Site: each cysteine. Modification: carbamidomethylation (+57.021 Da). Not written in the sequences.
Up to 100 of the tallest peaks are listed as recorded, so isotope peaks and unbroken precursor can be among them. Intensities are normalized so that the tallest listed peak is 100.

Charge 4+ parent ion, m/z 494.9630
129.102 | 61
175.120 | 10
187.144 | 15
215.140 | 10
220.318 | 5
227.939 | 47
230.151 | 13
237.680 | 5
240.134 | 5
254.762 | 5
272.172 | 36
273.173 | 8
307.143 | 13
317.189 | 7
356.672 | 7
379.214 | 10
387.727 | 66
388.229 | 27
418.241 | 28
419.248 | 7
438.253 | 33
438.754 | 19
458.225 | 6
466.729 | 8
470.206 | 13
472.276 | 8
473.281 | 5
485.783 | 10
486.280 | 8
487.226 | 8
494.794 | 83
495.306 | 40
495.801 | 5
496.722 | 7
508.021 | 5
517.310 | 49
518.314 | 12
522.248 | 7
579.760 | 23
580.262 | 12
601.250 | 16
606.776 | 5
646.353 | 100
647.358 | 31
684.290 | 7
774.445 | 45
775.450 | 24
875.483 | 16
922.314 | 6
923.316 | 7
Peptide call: RSENKNEGQDAM[Oxidation]MYCK (0.85)
Molecular formula: C77H125N25O30S3
Calculated monoisotopic mass: 1975.8186 Da
Intensity explained: 16%
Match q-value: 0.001
Precursor neutral mass: 1975.823 Da
Peak identities: y1-H2O 129.102, y2 307.143, b6-NH3²⁺ 356.672, y3 470.206, b4 487.226, b9²⁺ 522.248, b10²⁺ 579.760, b10²⁺ 13C 580.262, y4 601.250, y5-CH4SO 684.290
Probable second peptide in the scan: LTKEVTAAR (2+), giving y1 175.120, b2 215.140, y4 418.241, b4 472.276, y5 517.310, y6 646.353, y7 774.445

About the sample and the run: Species listed for the study: Mus musculus and Heterocephalus glaber. Sample conditions: extract: in-gel tryptic digest. The protease used was trypsin. Instrument: Orbitrap Exploris 480 (fragmentation by HCD).